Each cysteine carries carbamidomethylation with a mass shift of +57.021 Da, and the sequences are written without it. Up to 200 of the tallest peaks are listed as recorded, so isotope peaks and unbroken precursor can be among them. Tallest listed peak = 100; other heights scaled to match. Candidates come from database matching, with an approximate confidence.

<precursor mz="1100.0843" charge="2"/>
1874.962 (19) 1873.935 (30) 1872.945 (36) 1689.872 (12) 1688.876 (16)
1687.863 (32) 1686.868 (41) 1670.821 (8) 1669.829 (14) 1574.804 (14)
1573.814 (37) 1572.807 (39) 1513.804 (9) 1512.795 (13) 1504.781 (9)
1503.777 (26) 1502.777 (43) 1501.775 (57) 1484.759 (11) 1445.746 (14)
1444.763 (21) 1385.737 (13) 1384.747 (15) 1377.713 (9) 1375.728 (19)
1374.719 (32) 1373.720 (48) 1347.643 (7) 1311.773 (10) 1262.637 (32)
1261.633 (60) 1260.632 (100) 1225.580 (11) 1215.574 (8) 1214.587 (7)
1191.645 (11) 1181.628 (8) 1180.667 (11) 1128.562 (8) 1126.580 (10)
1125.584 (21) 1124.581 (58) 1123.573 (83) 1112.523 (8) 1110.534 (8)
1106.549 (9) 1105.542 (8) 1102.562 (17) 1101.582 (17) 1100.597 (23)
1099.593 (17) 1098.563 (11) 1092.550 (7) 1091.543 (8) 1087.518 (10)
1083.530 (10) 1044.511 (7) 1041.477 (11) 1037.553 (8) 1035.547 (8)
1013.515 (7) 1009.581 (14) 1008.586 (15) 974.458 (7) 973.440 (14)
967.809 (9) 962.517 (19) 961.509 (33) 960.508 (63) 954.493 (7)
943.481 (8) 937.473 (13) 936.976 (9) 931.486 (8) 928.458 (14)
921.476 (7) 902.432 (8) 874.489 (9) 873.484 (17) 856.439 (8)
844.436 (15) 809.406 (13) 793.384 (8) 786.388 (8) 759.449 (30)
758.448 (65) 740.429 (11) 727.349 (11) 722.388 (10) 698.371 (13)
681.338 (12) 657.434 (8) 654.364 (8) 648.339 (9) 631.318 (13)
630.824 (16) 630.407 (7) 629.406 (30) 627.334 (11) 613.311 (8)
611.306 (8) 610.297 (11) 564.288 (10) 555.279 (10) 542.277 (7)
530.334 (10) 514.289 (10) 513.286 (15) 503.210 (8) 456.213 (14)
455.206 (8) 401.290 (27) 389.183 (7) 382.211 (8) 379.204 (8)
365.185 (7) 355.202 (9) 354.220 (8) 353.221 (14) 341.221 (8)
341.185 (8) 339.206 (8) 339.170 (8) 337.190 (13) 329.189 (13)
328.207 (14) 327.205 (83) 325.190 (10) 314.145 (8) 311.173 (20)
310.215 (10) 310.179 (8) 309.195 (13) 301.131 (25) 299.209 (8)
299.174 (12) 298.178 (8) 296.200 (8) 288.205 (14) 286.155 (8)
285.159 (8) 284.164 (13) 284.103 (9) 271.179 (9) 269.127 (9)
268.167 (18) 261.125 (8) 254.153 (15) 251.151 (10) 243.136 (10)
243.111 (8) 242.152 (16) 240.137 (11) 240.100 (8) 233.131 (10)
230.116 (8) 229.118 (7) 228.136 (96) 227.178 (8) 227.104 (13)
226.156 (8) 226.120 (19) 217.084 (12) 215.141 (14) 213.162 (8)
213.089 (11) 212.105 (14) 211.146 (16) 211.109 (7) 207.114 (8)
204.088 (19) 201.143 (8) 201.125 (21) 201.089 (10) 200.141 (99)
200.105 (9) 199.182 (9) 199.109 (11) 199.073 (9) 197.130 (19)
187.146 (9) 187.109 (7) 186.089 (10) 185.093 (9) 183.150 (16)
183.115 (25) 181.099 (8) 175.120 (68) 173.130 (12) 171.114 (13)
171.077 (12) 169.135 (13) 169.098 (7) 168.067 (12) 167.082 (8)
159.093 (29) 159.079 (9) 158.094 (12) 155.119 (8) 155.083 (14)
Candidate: NLVWNAGALHYSDEVEIIR
Posterior probability: 0.99
Mods: none | Precursor error: +19.1 ppm | Explained intensity: 61% | Cleavages seen: 17 of 18 | From protein: Collagen alpha-1(VI) chain (Col6a1, D3ZUL3) | Residues: 91-109 | Neutral mass: 2198.154 Da
Assigned peaks: {"158.094": "y1-NH3", "159.093": "immonium W", "175.120": "y1", "186.089": "int NA", "199.182": "int II-CO", "200.105": "int AGA", "200.141": "a2", "201.125": "int EV-CO", "201.143": "a2 M+1", "211.109": "b2-NH3", "213.162": "int LV", "215.141": "int EI-CO", "227.178": "int II", "228.136": "b2", "229.118": "int EV", "242.152": "int GAL", "243.111": "int NAG", "243.136": "int EI", "251.151": "int LH", "271.179": "y2-NH3", "288.205": "y2", "299.209": "a3", "301.131": "int WN", "309.195": "b3-H2O", "310.179": "b3-NH3", "327.205": "b3", "328.207": "b3 M+1", "401.290": "y3", "513.286": "b4", "514.289": "b4 M+1", "530.334": "y4", "610.297": "b5-NH3", "611.306": "b5-NH3 M+1", "627.334": "b5", "629.406": "y5", "630.407": "y5 M+1", "630.824": "y10²⁺", "681.338": "b6-NH3", "698.371": "b6", "740.429": "y6-H2O", "758.448": "y6", "759.449": "y6 M+1", "809.406": "b8-NH3", "856.439": "y7-NH3", "873.484": "y7", "874.489": "y7 M+1", "928.458": "y16-NH3²⁺", "936.976": "y16²⁺", "937.473": "y16²⁺ M+1", "943.481": "y8-NH3", "960.508": "y8", "961.509": "y8 M+1", "962.517": "y8 M+2", "1106.549": "y9-NH3", "1123.573": "y9", "1124.581": "y9 M+1", "1125.584": "y9 M+2", "1126.580": "y9 M+3", "1260.632": "y10", "1261.633": "y10 M+1", "1262.637": "y10 M+2", "1373.720": "y11", "1374.719": "y11 M+1", "1375.728": "y11 M+2", "1444.763": "y12", "1484.759": "y13-NH3", "1501.775": "y13", "1502.777": "y13 M+1", "1503.777": "y13 M+2", "1504.781": "y13 M+3", "1572.807": "y14", "1573.814": "y14 M+1", "1574.804": "y14 M+2", "1669.829": "b15", "1670.821": "b15 M+1", "1686.868": "y15", "1687.863": "y15 M+1", "1688.876": "y15 M+2", "1689.872": "y15 M+3", "1872.945": "y16", "1873.935": "y16 M+1"}

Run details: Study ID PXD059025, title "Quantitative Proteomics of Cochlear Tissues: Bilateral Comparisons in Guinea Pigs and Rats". The study covers Rattus norvegicus and Cavia porcellus. Whole cochlear tissue from healthy guinea pigs and rats was profiled by label-free proteomics to build a cochlear proteome for each species and to compare protein expression between left and right ears. Proteins were separated by SDS-PAGE and gel slices analysed separately; only a subset of gel-slice runs from one animal per species is present here. Sample conditions: run type: fraction series; material: cochlea (whole tissue); health: healthy; extract: SDS-PAGE in-gel trypsin digest; fraction: gel slice 2. Proteolysis: trypsin. The peptide ions were fragmented by HCD; the mass spectrometer was Q Exactive.